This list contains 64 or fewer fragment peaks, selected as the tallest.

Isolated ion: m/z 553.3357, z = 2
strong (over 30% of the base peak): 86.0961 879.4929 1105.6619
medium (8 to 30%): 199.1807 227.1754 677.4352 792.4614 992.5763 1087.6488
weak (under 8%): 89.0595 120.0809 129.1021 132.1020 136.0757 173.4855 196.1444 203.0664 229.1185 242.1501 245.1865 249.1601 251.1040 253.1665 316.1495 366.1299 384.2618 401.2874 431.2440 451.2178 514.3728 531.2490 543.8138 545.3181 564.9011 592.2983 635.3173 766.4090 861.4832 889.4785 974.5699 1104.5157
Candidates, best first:
* LLSDYIRLI: about even
* LLSDYIRLL: less likely
Neutral mass: 1104.657 Da
Peaks accounted for for the leading candidate: 879.4929 -> y7 | 1105.6619 -> parent | 86.0961 -> imm(L/I) | 199.1807 -> a2 | 677.4352 -> y5 | 227.1754 -> b2 | 992.5763 -> y8 | 792.4614 -> y6 | 136.0757 -> imm(Y) | 514.3728 -> y4 | 974.5699 -> b8 | 861.4832 -> b7 | 401.2874 -> y3 | 366.1299 -> SDY internal | 132.1020 -> y1 | 592.2983 -> b5 | 245.1865 -> y2 | 431.2440 -> b7++ | 203.0664 -> SD internal | 384.2618 -> y3-NH3 | 316.1495 -> LSD internal

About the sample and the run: Taxon: Homo sapiens. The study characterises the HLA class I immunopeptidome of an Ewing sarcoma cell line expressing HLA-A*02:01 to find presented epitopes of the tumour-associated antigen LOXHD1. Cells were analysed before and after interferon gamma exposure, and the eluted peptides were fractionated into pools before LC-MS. Recorded for this sample: run type: fraction series; strain: SK-N-MC expressing HLA-A*02:01; material: cells; health: Ewing sarcoma; treatment: untreated; extract: HLA class I peptides (bb7.2 immunoprecipitation); fraction: 3. Note that the peptides were measured with no protease digestion. Instrument of acquisition: Orbitrap Fusion.